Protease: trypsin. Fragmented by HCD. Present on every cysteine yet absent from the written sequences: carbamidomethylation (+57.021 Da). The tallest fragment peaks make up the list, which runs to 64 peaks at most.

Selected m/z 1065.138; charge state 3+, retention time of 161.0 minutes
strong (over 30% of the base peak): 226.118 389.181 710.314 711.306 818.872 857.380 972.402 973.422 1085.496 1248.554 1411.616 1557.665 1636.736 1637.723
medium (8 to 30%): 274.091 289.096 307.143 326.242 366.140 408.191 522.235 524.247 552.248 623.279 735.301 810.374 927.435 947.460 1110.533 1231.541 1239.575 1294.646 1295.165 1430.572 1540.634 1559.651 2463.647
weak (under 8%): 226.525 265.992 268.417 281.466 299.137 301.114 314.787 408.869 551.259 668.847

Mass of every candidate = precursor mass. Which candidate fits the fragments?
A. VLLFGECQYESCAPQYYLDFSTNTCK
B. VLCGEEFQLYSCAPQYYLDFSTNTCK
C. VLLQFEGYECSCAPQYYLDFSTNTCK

Answer A: VLLFGECQYESCAPQYYLDFSTNTCK.

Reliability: 0.99
Identified fragments:
  226.12 int. PQ
  1637.72 b14-NH3
  1085.50 y9
  1248.55 y10
  972.40 y8
  1411.62 y11
  857.38 y7
  1636.74 y13
  818.87 y13(2+)
  710.31 y6
  389.18 int. PQY
  1557.67 b13
  1239.58 b10
  1540.63 b13-NH3
  307.14 y2
  522.24 y4
  408.19 y3
  1110.53 b9
  326.24 b3
  947.46 b8
  623.28 y5
  552.25 int. PQYY
  1231.54 y10-NH3
  289.10 int. CQ